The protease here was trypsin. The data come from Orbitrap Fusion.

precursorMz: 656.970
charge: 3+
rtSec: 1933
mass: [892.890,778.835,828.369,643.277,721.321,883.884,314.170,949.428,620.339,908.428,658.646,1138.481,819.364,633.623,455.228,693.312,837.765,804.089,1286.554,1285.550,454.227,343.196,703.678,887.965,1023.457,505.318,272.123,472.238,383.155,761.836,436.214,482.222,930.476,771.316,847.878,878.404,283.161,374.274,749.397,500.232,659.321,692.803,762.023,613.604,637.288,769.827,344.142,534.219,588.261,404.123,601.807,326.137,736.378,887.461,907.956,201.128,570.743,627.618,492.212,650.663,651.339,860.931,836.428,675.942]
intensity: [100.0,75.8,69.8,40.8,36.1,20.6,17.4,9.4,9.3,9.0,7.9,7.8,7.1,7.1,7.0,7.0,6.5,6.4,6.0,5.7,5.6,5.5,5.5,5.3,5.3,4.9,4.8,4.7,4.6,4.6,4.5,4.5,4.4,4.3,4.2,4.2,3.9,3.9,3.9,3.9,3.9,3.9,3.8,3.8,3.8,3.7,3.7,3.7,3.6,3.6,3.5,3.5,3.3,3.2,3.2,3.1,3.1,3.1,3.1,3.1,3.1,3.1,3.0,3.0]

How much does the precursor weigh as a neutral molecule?
A neutral mass of 1967.888 Da follows from (m/z − 1.00728) × 3.

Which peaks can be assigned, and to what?
374.274 -> y(3) +VKK, 505.318 -> y(4) +M, 620.339 -> y(5) +D, 908.428 -> y(7) +C[Carbamidomethyl]Q, 1023.457 -> y(8) +D, 1138.481 -> y(9) +D, 1285.550 -> y(10) +F, 643.277 -> y(10)²⁺, 721.321 -> y(12)²⁺ +GV, 778.835 -> y(13)²⁺ +D, 828.369 -> y(14)²⁺ +V, 892.890 -> y(15)²⁺ +E, 949.428 -> y(16)²⁺ +L, 314.170 -> b(3) +ALE, 769.827 -> y(13)-H2O²⁺, 819.364 -> y(14)-H2O²⁺, 883.884 -> y(15)-H2O²⁺, 272.123 -> int(VDG), 344.142 -> int(EVD), 404.123 -> int(DC[Carbamidomethyl]Q), 1286.554 -> y(10) iso1

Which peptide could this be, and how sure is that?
{"ALEVDGVFDDC[Carbamidomethyl]QDMVKK": "99%"}

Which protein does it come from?
Threonine synthase (SAMN02927916_1356, A0ABY0LHE4, Flavobacterium anhuiense), residues 182 to 198 (other genes whose proteins hold it: 2).